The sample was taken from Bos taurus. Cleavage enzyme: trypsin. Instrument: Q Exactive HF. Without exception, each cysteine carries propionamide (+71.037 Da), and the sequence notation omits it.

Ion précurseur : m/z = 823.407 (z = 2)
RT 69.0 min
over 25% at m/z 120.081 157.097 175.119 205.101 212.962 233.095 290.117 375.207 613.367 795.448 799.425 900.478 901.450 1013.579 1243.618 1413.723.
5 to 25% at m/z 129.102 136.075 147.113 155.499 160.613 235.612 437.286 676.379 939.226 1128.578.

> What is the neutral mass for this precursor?
First m/z − 1.00728, then × 2: 1644.799 Da.

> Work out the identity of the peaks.
y1 = 175.119, y5 = 613.367, y7 = 799.425, y8 = 900.478, y11 = 1243.618, y13 = 1413.723, b2 = 233.095, b3 = 290.117, a2 = 205.101

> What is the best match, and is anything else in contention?
TMGIDDLTGEPLVQ[Deamidated]R
Probability: 95%

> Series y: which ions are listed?
y1, y5, y7, y8, y11 and y13.

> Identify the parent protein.
GTP:AMP phosphotransferase AK3, mitochondrial (AK3, P08760), residues 147 to 161.

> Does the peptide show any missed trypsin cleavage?
Missed cleavages: none.

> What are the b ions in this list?
b2 and b3.